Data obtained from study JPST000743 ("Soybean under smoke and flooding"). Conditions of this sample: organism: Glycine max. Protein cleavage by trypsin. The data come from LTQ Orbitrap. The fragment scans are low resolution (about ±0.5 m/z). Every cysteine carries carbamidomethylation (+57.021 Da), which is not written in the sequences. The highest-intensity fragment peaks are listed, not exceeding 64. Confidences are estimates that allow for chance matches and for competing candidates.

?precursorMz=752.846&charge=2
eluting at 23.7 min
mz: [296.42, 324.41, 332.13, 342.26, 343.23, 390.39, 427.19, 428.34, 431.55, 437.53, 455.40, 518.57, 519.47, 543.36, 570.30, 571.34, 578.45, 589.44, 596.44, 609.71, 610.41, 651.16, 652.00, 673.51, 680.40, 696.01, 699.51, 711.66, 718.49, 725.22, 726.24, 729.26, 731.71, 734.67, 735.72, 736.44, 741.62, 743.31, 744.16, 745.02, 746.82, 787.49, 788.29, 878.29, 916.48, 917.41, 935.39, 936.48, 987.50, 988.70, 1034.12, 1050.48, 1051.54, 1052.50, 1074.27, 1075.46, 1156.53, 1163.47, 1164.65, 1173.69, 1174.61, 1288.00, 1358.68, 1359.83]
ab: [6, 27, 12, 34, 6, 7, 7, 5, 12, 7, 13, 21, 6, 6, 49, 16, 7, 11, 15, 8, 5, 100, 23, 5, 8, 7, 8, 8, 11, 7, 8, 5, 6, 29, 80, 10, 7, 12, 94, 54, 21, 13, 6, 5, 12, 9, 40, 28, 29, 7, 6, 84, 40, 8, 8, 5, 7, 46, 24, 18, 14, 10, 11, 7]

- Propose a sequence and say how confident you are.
  GFHIDGCEASVNAK, almost certain

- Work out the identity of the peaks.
  - 332.13: y3+
- 431.55: y4+
- 518.57: y5+
- 589.44: y6+
- 718.49: y7+
- 935.39: y9+
- 1050.48: y10+
- 1163.47: y11+
- 651.16: y12++
- 342.26: b3+
- 455.40: b4+
- 570.30: b5+
- 787.49: b7+
- 916.48: b8+
- 987.50: b9+
- 1173.69: b11+
- 1358.68: b13+
- 324.41: b3-H2O+
- 427.19: a4+
- 744.16: precursor-H2O++
- 519.47: y5+ isotope
- 571.34: b5+ isotope
- 788.29: b7+ isotope
- 936.48: y9+ isotope
- 988.70: b9+ isotope
- 1051.54: y10+ isotope
- 1164.65: y11+ isotope
- 1174.61: b11+ isotope
- 1359.83: b13+ isotope

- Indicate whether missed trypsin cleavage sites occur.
  No, none.

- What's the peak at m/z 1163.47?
  The peak at m/z 1163.47 belongs to y11+, i.e. the last 11 residues (IDGCEASVNAK), charge 1+.

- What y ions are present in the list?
  y3, y4, y5, y6, y7, y9, y10, y11 and y12.